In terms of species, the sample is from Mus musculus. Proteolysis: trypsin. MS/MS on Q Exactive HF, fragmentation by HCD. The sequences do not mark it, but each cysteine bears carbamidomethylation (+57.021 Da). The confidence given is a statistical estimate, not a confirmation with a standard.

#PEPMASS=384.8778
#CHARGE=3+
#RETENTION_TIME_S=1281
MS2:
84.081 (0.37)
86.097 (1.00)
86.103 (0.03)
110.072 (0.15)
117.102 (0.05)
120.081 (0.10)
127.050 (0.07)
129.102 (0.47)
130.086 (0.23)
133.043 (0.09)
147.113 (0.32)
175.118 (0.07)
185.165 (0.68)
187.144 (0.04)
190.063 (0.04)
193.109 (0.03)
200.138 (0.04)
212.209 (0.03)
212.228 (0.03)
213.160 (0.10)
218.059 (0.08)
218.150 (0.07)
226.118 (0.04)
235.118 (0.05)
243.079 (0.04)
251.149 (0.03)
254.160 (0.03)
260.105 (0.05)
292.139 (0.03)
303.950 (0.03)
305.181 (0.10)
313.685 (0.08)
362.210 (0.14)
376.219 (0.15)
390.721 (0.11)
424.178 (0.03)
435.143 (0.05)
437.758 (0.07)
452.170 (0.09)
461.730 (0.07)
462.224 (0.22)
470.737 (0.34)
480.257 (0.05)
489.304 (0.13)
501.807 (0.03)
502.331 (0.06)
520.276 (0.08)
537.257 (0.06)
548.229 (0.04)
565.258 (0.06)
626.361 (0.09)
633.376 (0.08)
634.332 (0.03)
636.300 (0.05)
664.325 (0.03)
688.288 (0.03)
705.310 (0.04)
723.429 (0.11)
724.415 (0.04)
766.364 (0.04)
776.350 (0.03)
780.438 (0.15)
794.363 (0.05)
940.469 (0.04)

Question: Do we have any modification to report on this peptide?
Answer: No.

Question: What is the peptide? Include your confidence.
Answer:
- LVCGPHIASAK, probability 0.99

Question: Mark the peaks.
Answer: imm K-NH3 84.081 | imm L/I 86.097 | imm H 110.072 | y(1)-H2O 129.102 | y(1)-NH3 130.086 | imm C(cam) 133.043 | y(1) 147.113 | a(2) 185.165 | internal CG-CO 190.063 | y(2)-H2O 200.138 | b(2) 213.160 | internal CG 218.059 | y(2) 218.150 | internal PH 235.118 | internal HI 251.149 | internal VC 260.105 | internal GPH 292.139 | y(3) 305.181 | y(6)++ 313.685 | y(7)++ 362.210 | y(4) 376.219 | y(8)++ 390.721 | internal CGPH 452.170 | y(9)-H2O++ 461.730 | y(9)-NH3++ 462.224 | y(9)++ 470.737 | y(5) 489.304 | y(10)++ 520.276 | y(6) 626.361 | b(6) 664.325 | y(8) 780.438 | y(9) 940.469

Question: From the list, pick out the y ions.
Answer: y1, y2, y3, y4, y5, y6, y7, y8, y9 and y10.